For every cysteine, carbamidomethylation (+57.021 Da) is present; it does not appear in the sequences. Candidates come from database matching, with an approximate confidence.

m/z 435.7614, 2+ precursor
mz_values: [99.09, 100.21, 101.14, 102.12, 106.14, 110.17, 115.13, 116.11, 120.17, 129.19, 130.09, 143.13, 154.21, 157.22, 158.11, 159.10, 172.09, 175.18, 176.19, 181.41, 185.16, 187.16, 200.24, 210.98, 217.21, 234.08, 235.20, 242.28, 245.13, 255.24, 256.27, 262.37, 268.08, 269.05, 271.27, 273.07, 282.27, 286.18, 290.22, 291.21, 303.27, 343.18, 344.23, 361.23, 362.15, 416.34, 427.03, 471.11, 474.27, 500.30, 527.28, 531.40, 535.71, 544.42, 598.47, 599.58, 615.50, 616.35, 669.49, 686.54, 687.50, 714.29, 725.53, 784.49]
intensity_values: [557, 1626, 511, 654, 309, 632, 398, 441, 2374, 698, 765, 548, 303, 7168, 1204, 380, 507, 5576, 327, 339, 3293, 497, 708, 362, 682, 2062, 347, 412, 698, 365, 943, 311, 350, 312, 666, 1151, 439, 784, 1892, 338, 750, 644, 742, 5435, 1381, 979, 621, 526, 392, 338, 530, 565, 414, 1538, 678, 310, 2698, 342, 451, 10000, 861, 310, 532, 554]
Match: AIAAQIQR, 99%
Modified residues: none | Elemental formula: C37H67N13O11 | Calculated monoisotopic mass: 869.5083 Da | Error: -0.1 ppm | Backbone bonds with an ion: 6 of 7 | Source protein: Probable ABC transporter-binding protein DR_1571 (DR_1571, Q9RU24) | Position in protein: 533-540 | Species: Deinococcus radiodurans | Precursor neutral mass: 869.508 Da | Order not fixed by the main ion series: A1-I2
Matched peaks:
m/z 157.22: a2 or y1-18
m/z 175.18: y1
m/z 185.16: b2
m/z 256.27: b3
m/z 273.07: y4^2
m/z 303.27: y2
m/z 416.34: y3
m/z 544.42: y4
m/z 598.47: y5-17
m/z 599.58: y5-17 isotope
m/z 615.50: y5
m/z 616.35: y5 isotope
m/z 669.49: y6-17
m/z 686.54: y6
m/z 687.50: y6 isotope

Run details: For digestion, trypsin was used. Fragmentation used: HCD. Expect fragment mass errors of up to 0.5 m/z.